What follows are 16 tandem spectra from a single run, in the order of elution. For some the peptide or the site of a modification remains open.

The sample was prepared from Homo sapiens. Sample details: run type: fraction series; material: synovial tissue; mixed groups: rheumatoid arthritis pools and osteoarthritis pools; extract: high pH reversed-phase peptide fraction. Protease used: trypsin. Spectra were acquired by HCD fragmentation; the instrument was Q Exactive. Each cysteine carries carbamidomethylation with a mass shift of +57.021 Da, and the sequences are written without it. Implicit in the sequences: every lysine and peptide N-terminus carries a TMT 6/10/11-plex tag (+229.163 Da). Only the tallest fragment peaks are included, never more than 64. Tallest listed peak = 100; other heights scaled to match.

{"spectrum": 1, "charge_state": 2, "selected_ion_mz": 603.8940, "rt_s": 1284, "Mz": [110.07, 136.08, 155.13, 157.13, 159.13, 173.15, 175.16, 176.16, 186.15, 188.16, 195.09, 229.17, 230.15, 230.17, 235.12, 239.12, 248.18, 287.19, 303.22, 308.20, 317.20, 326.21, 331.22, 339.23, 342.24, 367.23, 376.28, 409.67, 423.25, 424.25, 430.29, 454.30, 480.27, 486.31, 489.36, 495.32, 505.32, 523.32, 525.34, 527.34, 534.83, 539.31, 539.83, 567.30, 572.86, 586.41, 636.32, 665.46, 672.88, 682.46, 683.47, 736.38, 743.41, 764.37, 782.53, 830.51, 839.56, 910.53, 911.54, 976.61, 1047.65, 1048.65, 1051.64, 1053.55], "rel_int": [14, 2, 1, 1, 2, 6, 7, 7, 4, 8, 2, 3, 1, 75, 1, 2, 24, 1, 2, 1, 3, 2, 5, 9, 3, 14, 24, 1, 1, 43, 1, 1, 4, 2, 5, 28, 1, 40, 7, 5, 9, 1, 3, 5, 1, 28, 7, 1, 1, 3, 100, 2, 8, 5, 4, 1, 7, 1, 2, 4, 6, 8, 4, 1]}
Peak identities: Imm-H 110.07, whole tag 230.17, internal PPL 308.20, a1 339.23, y4++ 342.24, b1 367.23, y1 376.28, b2 424.25, y2 489.36, a3 495.32, b3 523.32, y3 586.41, y4-H2O 665.46, y4 683.47, y5 782.53, b6 830.51, y6 839.56
Interpretation: HGVPPLK selected as M+1 (confidence 99%)

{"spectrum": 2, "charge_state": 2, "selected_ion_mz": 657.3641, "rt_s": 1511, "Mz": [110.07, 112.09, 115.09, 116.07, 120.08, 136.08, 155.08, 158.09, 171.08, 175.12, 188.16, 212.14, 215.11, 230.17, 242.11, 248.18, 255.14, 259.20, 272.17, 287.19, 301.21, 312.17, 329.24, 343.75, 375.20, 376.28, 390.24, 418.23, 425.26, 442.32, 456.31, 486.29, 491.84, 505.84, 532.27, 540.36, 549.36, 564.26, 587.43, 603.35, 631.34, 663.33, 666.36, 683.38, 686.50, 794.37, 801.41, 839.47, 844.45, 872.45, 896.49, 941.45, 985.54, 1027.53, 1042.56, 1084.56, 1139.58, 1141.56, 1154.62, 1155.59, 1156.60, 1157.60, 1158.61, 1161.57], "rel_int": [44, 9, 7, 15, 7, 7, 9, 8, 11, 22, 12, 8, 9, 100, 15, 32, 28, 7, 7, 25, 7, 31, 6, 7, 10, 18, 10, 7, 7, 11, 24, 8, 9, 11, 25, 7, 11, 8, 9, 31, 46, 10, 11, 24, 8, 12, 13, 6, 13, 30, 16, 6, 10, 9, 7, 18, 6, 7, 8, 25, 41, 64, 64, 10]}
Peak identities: Imm-R-NH3 112.09, y1-NH3 158.09, y1 175.12, whole tag 230.17, internal P[Oxidation]GA 242.11, y2-NH3 255.14, a1 259.20, y2 272.17, b1 287.19, y3-NH3 312.17, a2 390.24, b2 418.23, b4 532.27, a5 603.35, b5 631.34, y7-NH3 666.36, y7 683.38, b7 801.41, y9 839.47, a8 844.45, b8 872.45, y10 896.49, b9 985.54, y11 1027.53, b10 1042.56
Interpretation: GMGGVP[Oxidation]GALGPR (confidence 75%); or anything else (confidence 25%)

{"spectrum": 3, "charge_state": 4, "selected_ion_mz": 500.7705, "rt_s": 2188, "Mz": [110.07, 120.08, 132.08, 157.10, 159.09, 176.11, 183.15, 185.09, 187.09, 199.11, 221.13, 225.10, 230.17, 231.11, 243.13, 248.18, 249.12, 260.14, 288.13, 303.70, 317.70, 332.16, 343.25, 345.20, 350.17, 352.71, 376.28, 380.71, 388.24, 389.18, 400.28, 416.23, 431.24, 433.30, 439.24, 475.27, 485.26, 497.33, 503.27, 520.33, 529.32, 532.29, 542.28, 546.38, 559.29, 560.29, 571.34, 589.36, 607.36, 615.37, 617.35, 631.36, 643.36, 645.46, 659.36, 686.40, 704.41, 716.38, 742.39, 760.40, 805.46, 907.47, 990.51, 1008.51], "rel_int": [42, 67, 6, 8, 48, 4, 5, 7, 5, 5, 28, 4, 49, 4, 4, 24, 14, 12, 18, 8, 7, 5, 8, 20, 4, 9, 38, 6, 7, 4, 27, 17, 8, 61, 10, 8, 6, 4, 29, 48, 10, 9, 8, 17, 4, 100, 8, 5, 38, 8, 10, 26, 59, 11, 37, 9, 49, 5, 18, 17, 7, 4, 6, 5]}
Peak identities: Imm-F 120.08, internal GV 157.10, Imm-W 159.09, internal PS 185.09, internal TP 199.11, internal TF-CO 221.13, whole tag 230.17, internal TF-H2O 231.11, internal TF 249.12, internal TW-CO 260.14, internal TW 288.13, internal TFT-H2O 332.16, b1 345.20, internal TFT 350.17, y5++ 352.71, y1 376.28, a2 388.24, internal TWT 389.18, b2 416.23, y2 433.30, a3 475.27, b3-H2O 485.26, b3 503.27, y3 520.33, a4 532.29, b4-H2O 542.28, b4 560.29, y4 607.36, a5 631.36, b5 659.36, y5-H2O 686.40, y5 704.41, b6-H2O 742.39, b6 760.40, y6 805.46, b7 907.47, b8-H2O 990.51
Interpretation: DASGVTFTWTPSSGK selected as M+1 (confidence 99%)

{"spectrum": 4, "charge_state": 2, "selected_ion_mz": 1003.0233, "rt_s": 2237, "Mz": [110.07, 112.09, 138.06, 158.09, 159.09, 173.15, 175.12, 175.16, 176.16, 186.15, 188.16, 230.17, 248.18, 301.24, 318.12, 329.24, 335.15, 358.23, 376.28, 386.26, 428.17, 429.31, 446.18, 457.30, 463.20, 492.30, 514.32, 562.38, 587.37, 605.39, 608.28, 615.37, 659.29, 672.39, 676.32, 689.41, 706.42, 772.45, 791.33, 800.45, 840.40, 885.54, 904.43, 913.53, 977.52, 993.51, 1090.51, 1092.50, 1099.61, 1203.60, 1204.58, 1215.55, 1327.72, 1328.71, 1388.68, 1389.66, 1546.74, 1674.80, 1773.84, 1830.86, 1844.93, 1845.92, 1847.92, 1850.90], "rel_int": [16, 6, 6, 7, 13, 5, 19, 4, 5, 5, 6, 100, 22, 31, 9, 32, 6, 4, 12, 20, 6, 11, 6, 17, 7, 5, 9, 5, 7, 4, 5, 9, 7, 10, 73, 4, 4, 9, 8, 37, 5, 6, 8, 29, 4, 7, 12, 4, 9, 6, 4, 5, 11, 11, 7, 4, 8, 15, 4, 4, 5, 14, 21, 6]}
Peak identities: Imm-R-NH3 112.09, y1-NH3 158.09, Imm-W 159.09, y1 175.12, whole tag 230.17, a1 301.24, y2-NH3 318.12, b1 329.24, y2 335.15, b2 386.26, a3 429.31, y3-NH3 446.18, b3 457.30, y3 463.20, b4 514.32, a5 587.37, b5 615.37, y5-NH3 659.29, b6 672.39, y5 676.32, a7 772.45, b7 800.45, a8 885.54, y7 904.43, b8 913.53, p-NH3++ 993.51, y8 1090.51, b9 1099.61, y9 1203.60, b11 1327.72, y11 1388.68, y13 1546.74, y15 1674.80
Interpretation: VGAGTGQIWLDNVQCR selected as M+2 (confidence 99%)

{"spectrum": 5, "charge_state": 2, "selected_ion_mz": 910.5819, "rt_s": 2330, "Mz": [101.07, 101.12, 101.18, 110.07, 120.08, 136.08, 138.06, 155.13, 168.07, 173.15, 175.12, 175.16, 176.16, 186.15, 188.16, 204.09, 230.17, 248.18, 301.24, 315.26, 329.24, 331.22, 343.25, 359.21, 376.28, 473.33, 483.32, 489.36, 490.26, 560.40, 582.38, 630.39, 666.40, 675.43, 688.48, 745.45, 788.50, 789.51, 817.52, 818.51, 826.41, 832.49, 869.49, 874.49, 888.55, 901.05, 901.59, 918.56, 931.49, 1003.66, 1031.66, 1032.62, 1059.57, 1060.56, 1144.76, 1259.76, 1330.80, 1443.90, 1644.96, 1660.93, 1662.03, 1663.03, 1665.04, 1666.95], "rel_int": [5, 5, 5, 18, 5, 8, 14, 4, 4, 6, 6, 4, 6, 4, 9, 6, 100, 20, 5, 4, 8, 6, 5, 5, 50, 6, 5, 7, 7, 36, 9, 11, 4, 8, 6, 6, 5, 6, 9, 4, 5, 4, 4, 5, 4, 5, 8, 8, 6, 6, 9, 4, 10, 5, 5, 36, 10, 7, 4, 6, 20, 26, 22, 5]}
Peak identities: whole tag 230.17, b1 331.22, y1 376.28, y2 489.36, y3 560.40, b7++ 630.39, y4 675.43, b2 688.48, a3 789.51, b3 817.52, y6 901.59, b4 918.56, a5 1003.66, b5 1031.66, b7 1259.76, b8 1330.80, b9 1443.90
Interpretation: TKETLLDAIK selected as M+1 (confidence 99%)

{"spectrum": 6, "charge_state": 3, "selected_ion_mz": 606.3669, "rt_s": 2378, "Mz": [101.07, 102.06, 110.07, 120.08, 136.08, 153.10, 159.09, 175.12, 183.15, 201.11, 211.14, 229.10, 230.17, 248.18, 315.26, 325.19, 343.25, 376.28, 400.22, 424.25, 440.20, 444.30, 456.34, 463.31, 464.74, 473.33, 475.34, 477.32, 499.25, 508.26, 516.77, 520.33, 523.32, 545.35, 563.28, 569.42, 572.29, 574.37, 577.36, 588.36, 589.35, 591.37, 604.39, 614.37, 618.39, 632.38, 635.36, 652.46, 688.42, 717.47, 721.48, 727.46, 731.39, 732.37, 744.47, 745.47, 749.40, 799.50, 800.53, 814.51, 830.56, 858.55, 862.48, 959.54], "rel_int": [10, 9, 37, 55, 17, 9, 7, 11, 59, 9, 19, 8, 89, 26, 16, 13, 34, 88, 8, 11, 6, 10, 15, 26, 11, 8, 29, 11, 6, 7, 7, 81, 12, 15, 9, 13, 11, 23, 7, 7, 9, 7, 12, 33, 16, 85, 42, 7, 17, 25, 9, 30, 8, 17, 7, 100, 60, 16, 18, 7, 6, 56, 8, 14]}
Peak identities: internal LP-CO 183.15, internal LP 211.14, whole tag 230.17, a1 315.26, internal PIN 325.19, b1 343.25, y1 376.28, b2 444.30, y2 463.31, y3 520.33, b3 545.35, a4 604.39, b4-H2O 614.37, b4 632.38, y4 635.36, a5 717.47, b5-H2O 727.46, y5-H2O 731.39, y5-NH3 732.37, b5 745.47, y5 749.40, b6 858.55, y6 862.48, y7 959.54
Interpretation: ITTSLLPINN[Deamidated]GSK (confidence 99%)

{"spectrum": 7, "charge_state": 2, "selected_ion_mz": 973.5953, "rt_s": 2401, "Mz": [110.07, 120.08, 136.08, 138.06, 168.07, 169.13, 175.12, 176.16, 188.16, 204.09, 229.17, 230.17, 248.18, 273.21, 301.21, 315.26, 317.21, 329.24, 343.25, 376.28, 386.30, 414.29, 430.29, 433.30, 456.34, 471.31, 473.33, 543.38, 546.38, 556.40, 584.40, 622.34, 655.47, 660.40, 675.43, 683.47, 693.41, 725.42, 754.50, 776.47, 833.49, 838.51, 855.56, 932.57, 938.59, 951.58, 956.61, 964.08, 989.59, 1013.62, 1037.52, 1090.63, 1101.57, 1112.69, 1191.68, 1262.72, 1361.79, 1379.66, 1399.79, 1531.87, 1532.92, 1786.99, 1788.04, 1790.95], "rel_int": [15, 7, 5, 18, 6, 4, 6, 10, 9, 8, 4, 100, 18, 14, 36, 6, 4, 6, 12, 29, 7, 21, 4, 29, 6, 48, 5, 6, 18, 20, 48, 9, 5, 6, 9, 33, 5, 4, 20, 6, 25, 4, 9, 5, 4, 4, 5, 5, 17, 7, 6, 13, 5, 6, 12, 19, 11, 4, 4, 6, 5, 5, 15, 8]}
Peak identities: whole tag 230.17, a1 273.21, b1 301.21, y1 376.28, a2 386.30, b2 414.29, y2 433.30, b3 471.31, y3 546.38, a4 556.40, b4 584.40, a5 655.47, y4 675.43, b5 683.47, b6 754.50, y5 776.47, y6 833.49, b7 855.56, y7 932.57, b8-H2O 938.59, b8 956.61, p-H2O++ 964.08, y8 989.59, b9 1013.62, y9 1090.63, b10 1112.69, y10 1191.68, y11 1262.72, y12 1361.79, b13 1399.79
Interpretation: ALGIVATTGVGTEIGK selected as M+1 (confidence 99%)

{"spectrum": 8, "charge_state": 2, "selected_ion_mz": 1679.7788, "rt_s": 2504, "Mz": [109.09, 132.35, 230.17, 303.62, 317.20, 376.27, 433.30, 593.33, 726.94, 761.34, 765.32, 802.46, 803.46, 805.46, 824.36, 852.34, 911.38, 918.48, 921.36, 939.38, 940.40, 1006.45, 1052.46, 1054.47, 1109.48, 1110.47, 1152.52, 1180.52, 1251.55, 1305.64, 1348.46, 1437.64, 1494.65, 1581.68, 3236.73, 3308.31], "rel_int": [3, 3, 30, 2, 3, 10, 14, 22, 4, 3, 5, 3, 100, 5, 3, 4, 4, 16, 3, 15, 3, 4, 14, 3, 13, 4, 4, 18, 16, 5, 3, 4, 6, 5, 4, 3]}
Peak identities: whole tag 230.17, b1 317.20, y1 376.27, y2 433.30, y3 593.33, b4 765.32, y5 803.46, b5 852.34, a6 911.38, y6 918.48, b6-H2O 921.36, b6 939.38, b7 1052.46, b8 1109.48, a9 1152.52, b9 1180.52, b10 1251.55, y9 1305.64, b11 1437.64, b12 1494.65, b13 1581.68
Interpretation: SQCCSSLGAAWGSPCTLCQVDPICGK selected as M+1 (confidence 98%)

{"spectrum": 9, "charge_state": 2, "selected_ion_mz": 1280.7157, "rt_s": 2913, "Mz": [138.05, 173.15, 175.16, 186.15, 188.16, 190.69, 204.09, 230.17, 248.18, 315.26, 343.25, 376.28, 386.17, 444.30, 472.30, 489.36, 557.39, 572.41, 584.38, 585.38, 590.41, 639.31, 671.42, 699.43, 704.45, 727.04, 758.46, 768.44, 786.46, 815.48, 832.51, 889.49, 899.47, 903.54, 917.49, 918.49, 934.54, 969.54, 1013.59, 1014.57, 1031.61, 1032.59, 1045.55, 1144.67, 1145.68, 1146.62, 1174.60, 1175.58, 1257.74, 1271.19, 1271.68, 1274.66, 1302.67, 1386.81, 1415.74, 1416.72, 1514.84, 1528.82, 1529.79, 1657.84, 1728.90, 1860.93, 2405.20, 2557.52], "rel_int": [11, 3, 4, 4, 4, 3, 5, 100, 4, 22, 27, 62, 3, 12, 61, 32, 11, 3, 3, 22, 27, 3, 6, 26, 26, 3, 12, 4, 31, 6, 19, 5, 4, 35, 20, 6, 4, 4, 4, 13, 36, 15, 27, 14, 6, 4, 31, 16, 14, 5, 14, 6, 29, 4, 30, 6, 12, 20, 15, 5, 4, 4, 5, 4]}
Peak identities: whole tag 230.17, a1 315.26, b1 343.25, y1 376.28, internal QEQ 386.17, a2 444.30, b2 472.30, y2 489.36, a3 557.39, b3 585.38, y3 590.41, b4 699.43, y4 704.45, a5 758.46, b5-H2O 768.44, b5 786.46, y5-NH3 815.48, y5 832.51, b6-H2O 899.47, y6 903.54, b6 917.49, y7-H2O 1014.57, y7 1032.59, b7 1045.55, y8 1145.68, b8 1174.60, p-H2O++ 1271.68, a9 1274.66, b9 1302.67, y10 1386.81, b10 1415.74, b11 1528.82, b13 1728.90
Interpretation: LELNSMQEQLIQ[Deamidated]AQNTLK (confidence 65%); or LELNSMQEQLIQAQNTLK selected as M+1 (confidence 25%)

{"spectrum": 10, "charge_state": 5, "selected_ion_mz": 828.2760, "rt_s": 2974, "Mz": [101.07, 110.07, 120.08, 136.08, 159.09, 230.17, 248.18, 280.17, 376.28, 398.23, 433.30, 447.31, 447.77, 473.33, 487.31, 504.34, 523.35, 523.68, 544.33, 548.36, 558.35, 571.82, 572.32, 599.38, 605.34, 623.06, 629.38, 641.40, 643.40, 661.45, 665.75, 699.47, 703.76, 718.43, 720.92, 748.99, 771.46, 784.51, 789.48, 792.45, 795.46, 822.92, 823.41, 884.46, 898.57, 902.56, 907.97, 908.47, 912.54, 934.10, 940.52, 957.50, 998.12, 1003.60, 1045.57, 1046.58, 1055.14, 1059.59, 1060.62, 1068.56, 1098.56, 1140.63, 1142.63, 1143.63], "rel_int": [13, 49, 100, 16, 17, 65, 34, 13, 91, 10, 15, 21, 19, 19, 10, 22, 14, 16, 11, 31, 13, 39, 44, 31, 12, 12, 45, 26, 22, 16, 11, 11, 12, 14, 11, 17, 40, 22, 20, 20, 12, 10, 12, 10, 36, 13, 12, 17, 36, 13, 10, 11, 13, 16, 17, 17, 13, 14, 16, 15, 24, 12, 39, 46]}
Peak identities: Imm-Q 101.07, Imm-H 110.07, whole tag 230.17, y1 376.28, b8+++ 523.35, b10+++ 599.38, y3 605.34, b11+++ 623.06, b12+++ 665.75, b6++ 699.47, b13+++ 703.76, y4 718.43, b7++ 748.99, y5-H2O 771.46, b8++ 784.51, y5 789.48, y13++ 822.92, b10++ 898.57, y6 902.56, y15++ 907.97, y15++ 13C 908.47, b11++ 934.10, y16++ 957.50, b12++ 998.12, y7 1003.60, b13++ 1055.14
Interpretation: KKPEQVVALDAQNIVAVSCGEAHTLALNDK selected as M+2 (confidence 99%)

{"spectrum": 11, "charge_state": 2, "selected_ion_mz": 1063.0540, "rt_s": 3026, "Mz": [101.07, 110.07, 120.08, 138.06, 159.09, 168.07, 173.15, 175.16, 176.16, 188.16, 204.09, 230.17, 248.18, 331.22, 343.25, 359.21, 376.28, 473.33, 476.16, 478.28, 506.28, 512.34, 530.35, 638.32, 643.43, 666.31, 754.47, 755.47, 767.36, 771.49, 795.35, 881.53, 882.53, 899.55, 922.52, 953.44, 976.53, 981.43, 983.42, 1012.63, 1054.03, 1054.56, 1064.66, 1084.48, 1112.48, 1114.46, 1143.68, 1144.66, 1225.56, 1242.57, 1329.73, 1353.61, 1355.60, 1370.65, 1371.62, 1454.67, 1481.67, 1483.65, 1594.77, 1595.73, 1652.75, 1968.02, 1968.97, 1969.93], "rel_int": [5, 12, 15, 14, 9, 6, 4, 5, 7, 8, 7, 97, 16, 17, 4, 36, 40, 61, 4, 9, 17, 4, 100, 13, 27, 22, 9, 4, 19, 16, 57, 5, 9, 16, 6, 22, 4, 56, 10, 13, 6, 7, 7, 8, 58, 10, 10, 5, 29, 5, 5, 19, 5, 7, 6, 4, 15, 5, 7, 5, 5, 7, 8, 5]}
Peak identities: Imm-Q 101.07, Imm-F 120.08, Imm-W 159.09, whole tag 230.17, a1 331.22, b1 359.21, y1 376.28, y2 473.33, internal CEW 476.16, a2 478.28, b2 506.28, y3-H2O 512.34, y3 530.35, a3 638.32, y4 643.43, b3 666.31, y5-NH3 754.47, a4 767.36, y5 771.49, b4 795.35, y6-NH3 882.53, y6 899.55, a5 953.44, b5 981.43, y7 1012.63, a6 1084.48, b6 1112.48, y8 1143.68, b7 1225.56, b8 1353.61, b9 1481.67, b10 1594.77
Interpretation: EFCEWMIQQIGPK selected as M+1 (confidence 99%)

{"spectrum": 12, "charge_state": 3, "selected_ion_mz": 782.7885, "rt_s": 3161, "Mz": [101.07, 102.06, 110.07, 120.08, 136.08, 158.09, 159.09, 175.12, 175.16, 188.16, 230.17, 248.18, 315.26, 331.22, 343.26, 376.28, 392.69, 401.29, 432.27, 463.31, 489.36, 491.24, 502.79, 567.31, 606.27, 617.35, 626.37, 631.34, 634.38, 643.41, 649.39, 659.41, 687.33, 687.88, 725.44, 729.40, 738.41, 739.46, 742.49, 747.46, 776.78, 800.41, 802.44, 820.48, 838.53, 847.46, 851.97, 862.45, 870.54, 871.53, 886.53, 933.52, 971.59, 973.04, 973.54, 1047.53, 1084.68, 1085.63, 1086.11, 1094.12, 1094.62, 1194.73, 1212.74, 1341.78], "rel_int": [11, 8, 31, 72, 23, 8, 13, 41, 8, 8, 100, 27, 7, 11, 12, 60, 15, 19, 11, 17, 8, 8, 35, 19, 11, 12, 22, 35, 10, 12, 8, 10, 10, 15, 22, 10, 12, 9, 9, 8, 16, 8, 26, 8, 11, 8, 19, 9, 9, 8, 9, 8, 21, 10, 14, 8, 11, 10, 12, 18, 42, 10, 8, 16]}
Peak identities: Imm-Q 101.07, Imm-E 102.06, y1-NH3 158.09, y1 175.12, whole tag 230.17, b1 331.22, y3 401.29, b5++ 502.79, b6++ 567.31, b7++ 631.34, y5 643.41, b8++ 687.88, b9-H2O++ 729.40, b9++ 738.41, y6 742.49, p-NH3+++ 776.78, b10++ 802.44, b11++ 851.97, y7 870.54, y8 971.59, b13++ 973.04, b13++ 13C 973.54, y9 1084.68, y10-H2O 1194.73, y10 1212.74, y11 1341.78
Interpretation: TNSKDEQITQVLELLR selected as M+1 (confidence 99%)

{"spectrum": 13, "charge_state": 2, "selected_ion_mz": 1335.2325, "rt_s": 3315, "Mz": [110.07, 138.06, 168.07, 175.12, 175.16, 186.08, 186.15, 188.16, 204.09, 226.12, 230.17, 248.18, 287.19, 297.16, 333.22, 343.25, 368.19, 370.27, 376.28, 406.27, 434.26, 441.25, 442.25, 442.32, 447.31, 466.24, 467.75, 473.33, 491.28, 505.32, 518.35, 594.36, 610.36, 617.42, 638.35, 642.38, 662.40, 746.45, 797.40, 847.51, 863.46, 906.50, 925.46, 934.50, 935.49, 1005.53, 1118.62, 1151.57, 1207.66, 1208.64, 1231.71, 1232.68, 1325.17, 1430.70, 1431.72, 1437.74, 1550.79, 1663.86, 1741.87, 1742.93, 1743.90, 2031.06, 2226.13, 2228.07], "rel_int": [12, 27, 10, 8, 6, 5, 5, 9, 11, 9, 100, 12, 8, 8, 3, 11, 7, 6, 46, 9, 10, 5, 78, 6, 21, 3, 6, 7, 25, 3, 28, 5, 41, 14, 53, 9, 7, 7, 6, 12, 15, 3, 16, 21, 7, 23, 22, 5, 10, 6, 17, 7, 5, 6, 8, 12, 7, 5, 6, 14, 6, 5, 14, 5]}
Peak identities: whole tag 230.17, b1 287.19, internal PQA 297.16, internal PQAA 368.19, y1 376.28, a2 406.27, b2 434.26, y2 447.31, b3 491.28, y3 518.35, internal PQAALI 594.36, a4 610.36, y4 617.42, b4 638.35, y5 746.45, y6 847.51, b6 863.46, b7 934.50, b8 1005.53, b9 1118.62, y9 1207.66, b10 1231.71, y11 1437.74
Interpretation: GFGFPQAALITESCITEVAAK selected as M+1 (confidence 99%)

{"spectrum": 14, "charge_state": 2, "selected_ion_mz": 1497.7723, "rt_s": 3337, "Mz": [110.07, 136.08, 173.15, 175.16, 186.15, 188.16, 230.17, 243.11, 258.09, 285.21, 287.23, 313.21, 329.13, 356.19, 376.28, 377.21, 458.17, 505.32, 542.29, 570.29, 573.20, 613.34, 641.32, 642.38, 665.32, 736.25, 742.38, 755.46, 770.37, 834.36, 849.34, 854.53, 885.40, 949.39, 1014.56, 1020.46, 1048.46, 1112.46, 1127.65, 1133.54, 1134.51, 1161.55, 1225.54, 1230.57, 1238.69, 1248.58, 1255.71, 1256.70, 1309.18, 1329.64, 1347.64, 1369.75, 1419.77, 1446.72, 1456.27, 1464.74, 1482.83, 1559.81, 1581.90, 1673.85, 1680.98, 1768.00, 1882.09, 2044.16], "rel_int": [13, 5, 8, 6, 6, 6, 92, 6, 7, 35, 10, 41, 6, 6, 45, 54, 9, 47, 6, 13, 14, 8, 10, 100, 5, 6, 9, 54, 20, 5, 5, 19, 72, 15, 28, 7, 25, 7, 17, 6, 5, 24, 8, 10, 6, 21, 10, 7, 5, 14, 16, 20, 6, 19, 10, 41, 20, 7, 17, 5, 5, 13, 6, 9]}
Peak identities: Imm-H 110.07, Imm-Y 136.08, whole tag 230.17, internal NQ 243.11, internal PC 258.09, internal PCA 329.13, internal LNQ 356.19, y1 376.28, b1 377.21, internal PCAE 458.17, y2 505.32, b3-CH4SO 570.29, internal PCAED 573.20, y3 642.38, y4 755.46, b5-CH4SO 770.37, y5 854.53, b6-CH4SO 885.40, b6 949.39, y6 1014.56, b7-CH4SO 1048.46, b7 1112.46, y7 1127.65, b8-CH4SO 1161.55, b8 1225.54, b9-CH4SO 1248.58, y8 1255.71, b10-CH4SO 1347.64, y9 1369.75, b11-CH4SO 1446.72, y10 1482.83, y11 1581.90, b13-CH4SO 1673.85, y12 1680.98, y13 1768.00, y15 2044.16
Interpretation: M[Oxidation]PCAEDYLSVVLNQLCVLHEK selected as M+2 (confidence 99%)

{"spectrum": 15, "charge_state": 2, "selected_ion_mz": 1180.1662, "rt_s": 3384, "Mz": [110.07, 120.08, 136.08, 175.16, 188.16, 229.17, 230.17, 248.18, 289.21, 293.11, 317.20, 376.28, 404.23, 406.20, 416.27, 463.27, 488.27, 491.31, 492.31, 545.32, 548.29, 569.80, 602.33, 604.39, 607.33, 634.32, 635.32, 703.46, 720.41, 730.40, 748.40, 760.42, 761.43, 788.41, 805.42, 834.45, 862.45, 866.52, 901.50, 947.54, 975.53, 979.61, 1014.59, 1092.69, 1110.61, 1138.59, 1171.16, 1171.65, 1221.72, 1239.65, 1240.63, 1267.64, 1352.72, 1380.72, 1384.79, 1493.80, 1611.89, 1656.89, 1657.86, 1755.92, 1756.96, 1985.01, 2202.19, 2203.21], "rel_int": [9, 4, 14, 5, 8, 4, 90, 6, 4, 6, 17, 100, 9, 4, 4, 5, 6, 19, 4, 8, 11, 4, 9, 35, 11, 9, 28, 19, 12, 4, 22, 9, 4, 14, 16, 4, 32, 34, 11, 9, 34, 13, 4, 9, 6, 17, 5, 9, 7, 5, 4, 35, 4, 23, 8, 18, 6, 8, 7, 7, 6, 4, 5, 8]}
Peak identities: Imm-Y 136.08, whole tag 230.17, a1 289.21, internal YE 293.11, b1 317.20, y1 376.28, b2 404.23, internal LYE 406.20, a3 463.27, b4 548.29, y3 604.39, a5 607.33, b5 635.32, y4 703.46, a6 720.41, b6-H2O 730.40, b6 748.40, b7 805.42, a8 834.45, b8 862.45, y5 866.52, a9 947.54, b9 975.53, y6 979.61, y7 1092.69, b10 1138.59, p-H2O++ 1171.16, p-NH3++ 1171.65, y8 1221.72, b11 1267.64, a12 1352.72, b12 1380.72, y9 1384.79, b13 1493.80, b15 1755.92
Interpretation: SSSGSLGGLYELIYVLDK (confidence 99%)

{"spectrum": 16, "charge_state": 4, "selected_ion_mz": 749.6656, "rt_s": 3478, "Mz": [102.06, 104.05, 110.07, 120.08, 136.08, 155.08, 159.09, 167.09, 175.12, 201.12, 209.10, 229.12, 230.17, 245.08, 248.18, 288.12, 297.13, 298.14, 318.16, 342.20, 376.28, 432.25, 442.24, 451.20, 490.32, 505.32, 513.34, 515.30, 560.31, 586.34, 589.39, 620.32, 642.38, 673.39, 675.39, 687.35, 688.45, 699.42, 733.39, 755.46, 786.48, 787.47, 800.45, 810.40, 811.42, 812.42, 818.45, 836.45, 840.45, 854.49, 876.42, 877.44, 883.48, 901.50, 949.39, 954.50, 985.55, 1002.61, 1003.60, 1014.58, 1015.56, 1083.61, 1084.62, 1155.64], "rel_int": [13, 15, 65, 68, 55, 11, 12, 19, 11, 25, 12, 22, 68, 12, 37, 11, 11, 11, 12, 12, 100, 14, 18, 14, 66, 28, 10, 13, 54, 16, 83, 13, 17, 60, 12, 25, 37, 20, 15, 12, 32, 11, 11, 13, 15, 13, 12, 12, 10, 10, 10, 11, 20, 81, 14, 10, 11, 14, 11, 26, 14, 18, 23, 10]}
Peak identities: Imm-E 102.06, Imm-M 104.05, Imm-F 120.08, internal LS 201.12, internal LD 229.12, whole tag 230.17, internal DE 245.08, internal SEA 288.12, internal LLD 342.20, y1 376.28, b2 432.25, y2 490.32, b3 560.31, y3 589.39, b4 673.39, y4 688.45, b5 786.48, b6 901.50, y7 1002.61, b7 1014.58, b8-H2O 1083.61, b8-H2O 13C 1084.62
Interpretation: MAQLLDLSVDESEAFLSNLVVNK selected as M+2 (confidence 98%)